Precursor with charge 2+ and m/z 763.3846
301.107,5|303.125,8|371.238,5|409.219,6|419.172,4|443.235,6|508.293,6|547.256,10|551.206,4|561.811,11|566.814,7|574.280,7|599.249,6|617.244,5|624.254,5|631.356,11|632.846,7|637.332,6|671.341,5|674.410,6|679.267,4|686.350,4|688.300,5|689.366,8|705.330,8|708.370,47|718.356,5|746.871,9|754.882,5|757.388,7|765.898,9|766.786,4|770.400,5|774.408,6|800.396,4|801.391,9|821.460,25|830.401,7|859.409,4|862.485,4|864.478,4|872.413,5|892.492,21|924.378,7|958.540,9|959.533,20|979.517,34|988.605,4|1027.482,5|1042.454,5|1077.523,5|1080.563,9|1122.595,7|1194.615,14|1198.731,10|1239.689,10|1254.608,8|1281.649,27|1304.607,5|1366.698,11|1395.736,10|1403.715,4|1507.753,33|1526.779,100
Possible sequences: {"MISNTSAIAEVFSR": "almost certain"}
Modifications: none
Elemental formula: C65H108N18O22S
Calculated mass: 1524.7606 Da
Precursor error: -3.9 ppm
Share of listed intensity explained: 37%
Cleavages seen: 10 of 13
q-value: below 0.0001
Fragment annotation: [(409.219, "y3"), (508.293, "y4"), (547.256, "b5"), (637.332, "y5"), (688.300, "b7-NH3"), (689.366, "y13-NH3 2+"), (705.330, "b7"), (708.370, "y6"), (754.882, "precursor-NH3 2+"), (800.396, "b8-H2O"), (801.391, "b8-NH3"), (821.460, "y7"), (872.413, "b9-NH3"), (892.492, "y8"), (979.517, "y9"), (1080.563, "y10"), (1194.615, "y11"), (1281.649, "y12")]

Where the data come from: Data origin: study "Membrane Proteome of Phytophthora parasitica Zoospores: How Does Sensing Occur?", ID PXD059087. The sample originates from Phytophthora nicotianae. The sample: material: zoospore flagella membrane fraction; time: zoospore stage; medium: V8 liquid medium, then 2% water agar for 7 days, zoospores released in water; extract: membrane-enriched (Mem-PER), SDS-PAGE gel band in-gel tryptic digest. Proteolytic enzyme: trypsin. The peptides were measured on timsTOF Pro.